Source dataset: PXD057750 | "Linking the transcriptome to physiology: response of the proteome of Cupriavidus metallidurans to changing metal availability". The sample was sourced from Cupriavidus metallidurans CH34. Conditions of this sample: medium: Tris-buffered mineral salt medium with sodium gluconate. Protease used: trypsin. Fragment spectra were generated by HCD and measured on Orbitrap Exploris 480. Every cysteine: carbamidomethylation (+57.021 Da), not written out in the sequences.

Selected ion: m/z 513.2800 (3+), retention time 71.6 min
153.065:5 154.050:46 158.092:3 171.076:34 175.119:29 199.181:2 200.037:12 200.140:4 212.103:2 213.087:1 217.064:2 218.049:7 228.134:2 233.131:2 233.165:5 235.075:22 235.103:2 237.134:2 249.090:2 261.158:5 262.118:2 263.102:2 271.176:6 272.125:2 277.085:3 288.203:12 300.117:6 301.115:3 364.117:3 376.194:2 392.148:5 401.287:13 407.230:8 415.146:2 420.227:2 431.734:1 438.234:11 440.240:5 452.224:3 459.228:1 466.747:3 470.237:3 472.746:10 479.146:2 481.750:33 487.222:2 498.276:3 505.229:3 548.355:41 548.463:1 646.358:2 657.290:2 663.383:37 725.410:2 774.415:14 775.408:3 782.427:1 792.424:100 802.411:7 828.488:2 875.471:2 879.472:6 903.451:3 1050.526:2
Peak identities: 175.119 is y1; 879.472 is y8; 440.240 is y8^2; 233.165 is a2; 261.158 is b2; 158.092 is y1-17; 498.276 is y4; 1050.526 is y10; 725.410 is y6; 431.734 is y8-17^2; 782.427 is y7
Candidate: IFNIGNPGNIHSVR
Posterior probability: 90%
PTMs: none | Calculated monoisotopic mass: 1536.8161 Da | Explained intensity: 11% | Bonds covered: 7 of 13 | Residues whose order the peaks leave open: I1-F2, N3-I4, G5-N6, N9-I10, H11-V13
Apparently also in the isolation window: SM[+15.9949]EDFLIR, charge 2, m/z 513.75; its peaks: 235.075 is b2; 288.203 is y2; 364.117 is b3; 401.287 is y3; 479.146 is b4; 548.355 is y4; 663.383 is y5; 792.424 is y6